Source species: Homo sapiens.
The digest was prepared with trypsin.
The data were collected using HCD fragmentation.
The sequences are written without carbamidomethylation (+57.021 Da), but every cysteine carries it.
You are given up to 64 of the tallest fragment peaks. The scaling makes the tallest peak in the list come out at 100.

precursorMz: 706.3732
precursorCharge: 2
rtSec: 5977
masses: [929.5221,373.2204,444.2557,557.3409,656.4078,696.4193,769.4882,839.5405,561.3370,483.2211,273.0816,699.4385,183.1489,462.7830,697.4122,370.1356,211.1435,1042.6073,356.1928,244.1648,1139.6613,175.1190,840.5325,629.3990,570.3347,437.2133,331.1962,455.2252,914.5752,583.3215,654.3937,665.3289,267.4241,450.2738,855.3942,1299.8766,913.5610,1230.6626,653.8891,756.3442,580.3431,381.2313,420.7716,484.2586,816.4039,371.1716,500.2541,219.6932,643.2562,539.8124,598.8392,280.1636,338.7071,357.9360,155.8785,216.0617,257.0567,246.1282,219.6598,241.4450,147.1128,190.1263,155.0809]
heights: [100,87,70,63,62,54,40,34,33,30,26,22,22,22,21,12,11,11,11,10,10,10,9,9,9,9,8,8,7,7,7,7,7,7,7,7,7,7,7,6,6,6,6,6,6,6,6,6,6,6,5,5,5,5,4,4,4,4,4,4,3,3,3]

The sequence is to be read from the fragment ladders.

The 2+ precursor at m/z 706.3732 corresponds to a neutral mass of 1410.732 Da.

y series | from C-terminus | start H2O + H+ (19.018):
y1 175.1190: +156.1012 = R
y3 373.2204: +198.1014 = a gap that could be P + T
y4 444.2557: +71.0353 = A
y5 557.3409: +113.0852 = L/I
y6 656.4078: +99.0669 = V
y7 769.4882: +113.0804 = L/I
y8 929.5221: +160.0339 = C(+57.02)
y9 1042.6073: +113.0852 = L/I
y10 1139.6613: +97.0540 = P
MH+ exceeds the last y ion by 272.08, corresponding to an unresolved gap

With a proton (1.007) as the starting point, the b ladder from the N-terminus reads:
b? 216.0617: +215.0544 = an unresolved gap
b? 273.0816: +57.0199 = G
b? 370.1356: +97.0540 = P
b? 483.2211: +113.0855 = L/I
b? 643.2562: +160.0351 = C(+57.02)
b? 756.3442: +113.0880 = L/I
b? 855.3942: +99.0500 = V

These steps get as far as [gap 215.0544]GPLCLVLA[gap 198.1014]R, leaving the gaps open. I and L are not distinguished.

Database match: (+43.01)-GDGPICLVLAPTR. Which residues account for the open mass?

215.0544 = (+43.01)-GD (calculated 215.054)
198.1014 = PT (calculated 198.100)
Its calculated mass is 1410.729 Da, and the precursor gives 1410.732.

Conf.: 0.99
Ion assignments: 155.08 = internal GP, 175.12 = y1, 183.15 = internal PI-CO, 211.14 = internal PI, 216.06 = b2, 273.08 = b3, 356.19 = y3-NH3, 370.14 = b4, 371.17 = internal PIC, 373.22 = y3, 444.26 = y4, 455.23 = a5, 483.22 = b5, 484.26 = internal PICL, 557.34 = y5, 570.33 = y10 2+, 598.84 = y11 2+, 643.26 = b6, 656.41 = y6, 756.34 = b7, 769.49 = y7, 855.39 = b8, 929.52 = y8, 1042.61 = y9, 1139.66 = y10